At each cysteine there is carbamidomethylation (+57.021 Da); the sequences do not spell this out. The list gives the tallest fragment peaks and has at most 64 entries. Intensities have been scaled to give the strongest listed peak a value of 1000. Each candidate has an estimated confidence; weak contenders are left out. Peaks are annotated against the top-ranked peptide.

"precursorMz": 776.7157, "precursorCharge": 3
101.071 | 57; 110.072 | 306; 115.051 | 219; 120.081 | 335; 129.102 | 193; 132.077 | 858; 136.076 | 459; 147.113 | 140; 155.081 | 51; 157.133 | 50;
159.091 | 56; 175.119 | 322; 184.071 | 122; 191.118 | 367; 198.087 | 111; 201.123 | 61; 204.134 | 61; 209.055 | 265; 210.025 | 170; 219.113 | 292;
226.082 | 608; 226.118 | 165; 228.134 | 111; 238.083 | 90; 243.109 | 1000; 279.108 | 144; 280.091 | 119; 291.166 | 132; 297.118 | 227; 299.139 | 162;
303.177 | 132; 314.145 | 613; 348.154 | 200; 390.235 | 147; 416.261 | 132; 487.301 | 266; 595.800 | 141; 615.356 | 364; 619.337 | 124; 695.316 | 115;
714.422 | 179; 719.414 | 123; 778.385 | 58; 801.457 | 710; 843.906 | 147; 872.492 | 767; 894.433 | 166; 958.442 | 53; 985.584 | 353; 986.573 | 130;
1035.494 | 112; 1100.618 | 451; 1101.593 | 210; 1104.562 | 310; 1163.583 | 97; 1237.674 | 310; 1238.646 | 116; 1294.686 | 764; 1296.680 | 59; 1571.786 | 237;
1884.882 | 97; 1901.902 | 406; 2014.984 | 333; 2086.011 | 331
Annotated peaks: 175.12 y1 +R; 303.18 y2 +Q; 416.26 y3 +L; 487.30 y4 +A; 615.36 y5 +Q; 714.42 y6 +V; 801.46 y7 +S; 872.49 y8 +A; 985.58 y9 +L; 1100.62 y10 +D; 1237.67 y11 +H; 619.34 y11++; 1294.69 y12 +G; 1571.79 y14 +NY; 843.91 y15++ +D; 894.43 y16++ +T; 1901.90 y17 +N; 2014.98 y18 +L; 2086.01 y19 +A; 243.11 b2 +NQ; 314.15 b3 +A; 1884.88 y17-NH3; 226.08 b2-NH3; 297.12 b3-NH3; 228.13 internal LN; 101.07 Q immonium; 110.07 H immonium; 136.08 Y immonium
Sequences that fit:
- NQALNTDNYGHDLASVQALQR - near certain
Chemical formula: C97H154N32O35 | Calculated monoisotopic mass: 2327.1254 Da | Bond coverage: 18 of 20 | Protein: Spectrin alpha chain, non-erythrocytic 1 (SPTAN1, Q13813) | Location: 1253-1273 | Neutral mass: 2327.125 Da | Order not shown by the fragments: N1-Q2, N8-Y9

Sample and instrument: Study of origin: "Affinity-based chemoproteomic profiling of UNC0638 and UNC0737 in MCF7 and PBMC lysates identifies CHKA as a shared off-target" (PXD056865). Species sampled: Homo sapiens. Conditions of this sample: strain: MCF7; material: whole cell lysate; extract: affinity pull-down on immobilised UNC0965 (biotinylated UNC0638). enzyme=trypsin. Instrument used: Q Exactive. Peaks come from MaxQuant's processed lists, in which most multiply charged fragments are given as 1+.